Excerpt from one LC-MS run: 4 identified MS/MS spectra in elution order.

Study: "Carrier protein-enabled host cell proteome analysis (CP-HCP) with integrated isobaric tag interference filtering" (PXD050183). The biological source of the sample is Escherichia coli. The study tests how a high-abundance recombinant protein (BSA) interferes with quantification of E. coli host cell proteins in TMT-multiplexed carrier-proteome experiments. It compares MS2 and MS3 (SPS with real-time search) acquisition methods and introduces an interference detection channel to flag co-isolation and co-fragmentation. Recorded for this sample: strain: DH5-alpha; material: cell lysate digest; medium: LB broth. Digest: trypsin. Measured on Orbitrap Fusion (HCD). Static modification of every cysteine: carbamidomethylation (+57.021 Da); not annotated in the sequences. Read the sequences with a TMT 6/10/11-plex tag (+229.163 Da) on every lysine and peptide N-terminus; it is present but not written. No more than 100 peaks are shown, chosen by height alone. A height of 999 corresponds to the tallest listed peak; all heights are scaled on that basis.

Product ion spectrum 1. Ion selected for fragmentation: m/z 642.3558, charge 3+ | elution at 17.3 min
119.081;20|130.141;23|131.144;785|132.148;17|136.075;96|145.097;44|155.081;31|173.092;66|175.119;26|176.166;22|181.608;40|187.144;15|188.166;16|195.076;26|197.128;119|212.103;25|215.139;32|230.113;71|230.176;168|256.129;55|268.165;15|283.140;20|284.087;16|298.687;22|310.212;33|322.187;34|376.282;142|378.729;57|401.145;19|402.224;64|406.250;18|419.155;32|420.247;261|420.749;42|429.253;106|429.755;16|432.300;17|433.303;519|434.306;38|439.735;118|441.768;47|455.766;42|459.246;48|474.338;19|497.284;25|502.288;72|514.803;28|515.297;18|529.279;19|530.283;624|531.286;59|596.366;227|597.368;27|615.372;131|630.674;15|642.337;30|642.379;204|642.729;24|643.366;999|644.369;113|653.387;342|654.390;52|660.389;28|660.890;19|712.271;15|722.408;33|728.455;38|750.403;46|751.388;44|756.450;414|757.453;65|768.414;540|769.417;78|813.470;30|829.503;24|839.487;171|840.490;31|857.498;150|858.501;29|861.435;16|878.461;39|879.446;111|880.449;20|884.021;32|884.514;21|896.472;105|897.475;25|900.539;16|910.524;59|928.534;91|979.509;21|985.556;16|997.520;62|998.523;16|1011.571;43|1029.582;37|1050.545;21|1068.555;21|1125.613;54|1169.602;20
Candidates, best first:
#1 GDGAILTATQN[Deamidated]GYGK: 0.99
Chemical formula: C78[13C]8H139N19[15N]2O28
Theoretical neutral mass: 1924.0308 Da
Observed mass: 1924.046 Da
Explained peaks: reporter ion 130.141, reporter ion 131.144, reporter ion 13C 132.148, Y immonium 136.075, internal-TA-CO 145.097, internal-TA-H2O 155.081, internal-TA 173.092, internal-LT-CO 187.144, internal-LT-H2O 197.128, internal-TQ-H2O 212.103, internal-LT 215.139, internal-TQ 230.113, y3(2+) 298.687, y1 376.282, b2 402.224, y2 433.303, y2 13C 434.306, b3 459.246, a4 502.288, b4 530.283, b4 13C 531.286, y3 596.366, y3 13C 597.368, y4 653.387, y4 13C 654.390, a6 728.455, y5-NH3 751.388, b6 756.450, b6 13C 757.453, y5 768.414, y5 13C 769.417, a7 829.503, b7-H2O 839.487, b7-H2O 13C 840.490, b7 857.498, b7 13C 858.501, y6-NH3 879.446, y6-NH3 13C 880.449, y6 896.472, y6 13C 897.475, a8 900.539, b8-H2O 910.524, b8 928.534, y7-H2O 979.509, y7 997.520, y7 13C 998.523, b9-H2O 1011.571, b9 1029.582, y8-H2O 1050.545, y8 1068.555, y9 1169.602

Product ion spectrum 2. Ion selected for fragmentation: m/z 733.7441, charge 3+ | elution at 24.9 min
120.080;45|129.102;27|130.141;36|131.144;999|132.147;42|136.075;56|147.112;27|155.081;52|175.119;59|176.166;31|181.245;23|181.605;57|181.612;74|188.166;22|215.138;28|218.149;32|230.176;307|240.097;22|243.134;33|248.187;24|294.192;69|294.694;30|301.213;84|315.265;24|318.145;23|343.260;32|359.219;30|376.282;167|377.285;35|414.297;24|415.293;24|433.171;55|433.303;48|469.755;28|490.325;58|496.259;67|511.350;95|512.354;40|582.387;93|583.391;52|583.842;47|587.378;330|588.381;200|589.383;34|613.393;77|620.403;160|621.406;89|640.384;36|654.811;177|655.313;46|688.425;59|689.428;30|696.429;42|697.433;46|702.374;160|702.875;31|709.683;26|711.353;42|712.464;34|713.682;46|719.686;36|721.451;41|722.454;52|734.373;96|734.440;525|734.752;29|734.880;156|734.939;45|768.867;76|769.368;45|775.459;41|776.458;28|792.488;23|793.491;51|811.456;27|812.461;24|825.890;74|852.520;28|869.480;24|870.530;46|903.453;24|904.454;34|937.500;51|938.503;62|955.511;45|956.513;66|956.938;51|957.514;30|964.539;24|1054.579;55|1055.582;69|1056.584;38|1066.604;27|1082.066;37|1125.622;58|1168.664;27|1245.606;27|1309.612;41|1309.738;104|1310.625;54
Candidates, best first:
#1 APLANN[Deamidated]GSVLEQSTPNK: 0.98
Chemical formula: C89[13C]8H161N23[15N]2O32
Theoretical neutral mass: 2198.1949 Da
Observed mass: 2198.210 Da
Explained peaks: reporter ion 130.141, reporter ion 131.144, reporter ion 13C 132.147, y3(2+) 294.192, y3(2+) 13C 294.694, b1 301.213, y1 376.282, y1 13C 377.285, y2 490.325, b3 511.350, b3 13C 512.354, b4 582.387, b4 13C 583.391, y3 587.378, y3 13C 588.381, y3 13C2 589.383, y4 688.425, y4 13C 689.428, b5 696.429, y5 775.459, y5 13C 776.458, b6 811.456, b6 13C 812.461, b8-H2O 937.500, b8 955.511, b9 1054.579, b9 13C 1055.582, b9 13C2 1056.584

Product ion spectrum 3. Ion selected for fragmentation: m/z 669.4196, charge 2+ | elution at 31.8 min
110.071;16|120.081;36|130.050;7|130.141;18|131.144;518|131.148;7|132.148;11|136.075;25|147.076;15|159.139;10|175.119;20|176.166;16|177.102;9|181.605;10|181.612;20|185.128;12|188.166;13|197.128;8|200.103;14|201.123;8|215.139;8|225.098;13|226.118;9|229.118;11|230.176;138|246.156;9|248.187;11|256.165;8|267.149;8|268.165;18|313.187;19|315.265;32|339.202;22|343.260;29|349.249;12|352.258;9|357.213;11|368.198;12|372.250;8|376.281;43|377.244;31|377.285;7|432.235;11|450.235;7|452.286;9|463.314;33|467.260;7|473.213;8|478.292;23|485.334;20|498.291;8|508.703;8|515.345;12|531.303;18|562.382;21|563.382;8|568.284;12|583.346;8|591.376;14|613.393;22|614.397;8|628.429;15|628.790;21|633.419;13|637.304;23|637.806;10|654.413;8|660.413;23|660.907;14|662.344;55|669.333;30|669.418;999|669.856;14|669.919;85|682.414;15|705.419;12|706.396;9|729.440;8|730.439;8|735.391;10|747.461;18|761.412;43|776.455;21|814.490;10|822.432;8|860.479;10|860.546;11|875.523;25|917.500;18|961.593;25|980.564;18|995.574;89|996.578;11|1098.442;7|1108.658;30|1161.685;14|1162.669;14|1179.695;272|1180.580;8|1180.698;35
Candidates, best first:
#1 FTLNAVSK: 0.99
Chemical formula: C56[13C]8H106N12[15N]2O16
Theoretical neutral mass: 1336.8120 Da
Observed mass: 1336.825 Da
Explained peaks: F immonium 120.081, reporter ion 130.141, reporter ion 131.144, reporter ion 131.148, reporter ion 13C 132.148, a1 349.249, y1 376.281, b1 377.244, y1 13C 377.285, y2 463.314, b2 478.292, y3 562.382, y3 13C 563.382, b3 591.376, y4 633.419, p-H2O(2+) 660.413, p(2+) 669.418, p(2+) 13C 669.919, b4 705.419, y5-H2O 729.440, y5 747.461, b5 776.455, y6 860.546, b6 875.523, y7 961.593

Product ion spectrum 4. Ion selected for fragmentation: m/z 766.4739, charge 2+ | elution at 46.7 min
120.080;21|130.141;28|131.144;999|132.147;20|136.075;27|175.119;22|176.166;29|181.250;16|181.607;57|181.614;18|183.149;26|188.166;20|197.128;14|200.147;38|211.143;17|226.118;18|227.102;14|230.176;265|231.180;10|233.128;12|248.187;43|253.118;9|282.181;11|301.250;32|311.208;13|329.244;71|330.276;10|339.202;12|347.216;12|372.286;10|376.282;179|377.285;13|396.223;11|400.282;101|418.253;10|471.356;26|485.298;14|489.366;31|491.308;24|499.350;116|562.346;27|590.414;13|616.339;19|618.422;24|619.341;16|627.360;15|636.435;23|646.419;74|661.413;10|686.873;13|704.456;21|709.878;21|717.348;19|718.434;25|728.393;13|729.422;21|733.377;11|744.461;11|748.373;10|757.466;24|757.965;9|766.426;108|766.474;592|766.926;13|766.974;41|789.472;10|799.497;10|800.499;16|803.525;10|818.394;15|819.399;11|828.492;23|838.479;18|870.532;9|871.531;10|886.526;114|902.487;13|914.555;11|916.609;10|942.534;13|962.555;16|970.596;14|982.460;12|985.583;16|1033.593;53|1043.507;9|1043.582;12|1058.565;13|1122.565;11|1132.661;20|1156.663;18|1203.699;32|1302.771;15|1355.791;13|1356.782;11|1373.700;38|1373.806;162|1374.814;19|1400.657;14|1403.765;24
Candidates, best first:
#1 VAVFPAGVADK: 0.99
Chemical formula: C66[13C]8H120N14[15N]2O18
Theoretical neutral mass: 1530.9176 Da
Observed mass: 1530.933 Da
Explained peaks: F immonium 120.080, reporter ion 130.141, reporter ion 131.144, reporter ion 13C 132.147, internal-PAG 226.118, a1 301.250, b1 329.244, a2 372.286, y1 376.282, y1 13C 377.285, b2 400.282, a3 471.356, y2 491.308, b3 499.350, y3 562.346, a4 618.422, b4 646.419, y4 661.413, y5 718.434, p-H2O(2+) 757.466, p-H2O(2+) 13C 757.965, p(2+) 766.474, p(2+) 13C 766.974, y6 789.472, b7 871.531, y7 886.526, b8 970.596, y8 1033.593, y9 1132.661, b10 1156.663, y10 1203.699